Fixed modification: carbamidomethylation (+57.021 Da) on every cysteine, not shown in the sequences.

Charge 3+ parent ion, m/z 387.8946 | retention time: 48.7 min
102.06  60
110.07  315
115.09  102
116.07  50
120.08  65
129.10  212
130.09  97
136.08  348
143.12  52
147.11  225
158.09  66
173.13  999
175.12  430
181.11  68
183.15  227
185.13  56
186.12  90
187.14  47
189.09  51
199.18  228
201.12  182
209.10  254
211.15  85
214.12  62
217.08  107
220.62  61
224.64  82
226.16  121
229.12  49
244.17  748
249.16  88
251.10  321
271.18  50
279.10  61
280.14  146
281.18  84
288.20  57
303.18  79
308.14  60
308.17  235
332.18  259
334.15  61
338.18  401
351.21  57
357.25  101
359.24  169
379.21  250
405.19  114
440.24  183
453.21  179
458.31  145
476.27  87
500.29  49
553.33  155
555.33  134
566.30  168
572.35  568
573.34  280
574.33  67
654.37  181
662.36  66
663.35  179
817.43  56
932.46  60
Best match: VAHAPLSELPK (prob. 99%)
Chemical formula: C53H88N14O15; Precursor error: +5.7 ppm; Intensity explained: 24%; Cleavages seen: 6 of 10; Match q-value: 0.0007; Taxon: Candida albicans; Neutral mass: 1160.662 Da; Cleavage: one end was not made by the enzyme
Assigned peaks:
102.06,immonium E
110.07,immonium H
129.10,y1-H2O
130.09,y1-NH3
143.12,a2
147.11,y1
226.16,y2-H2O
244.17,y2
308.17,b3
351.21,a4
357.25,y3
379.21,b4
476.27,b5

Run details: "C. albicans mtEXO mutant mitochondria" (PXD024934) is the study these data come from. The sample originates from Candida albicans. Sample details: material: isolated mitochondria; extract: FASP trypsin digest. The protease used was trypsin. Measured on LTQ Orbitrap Elite (HCD).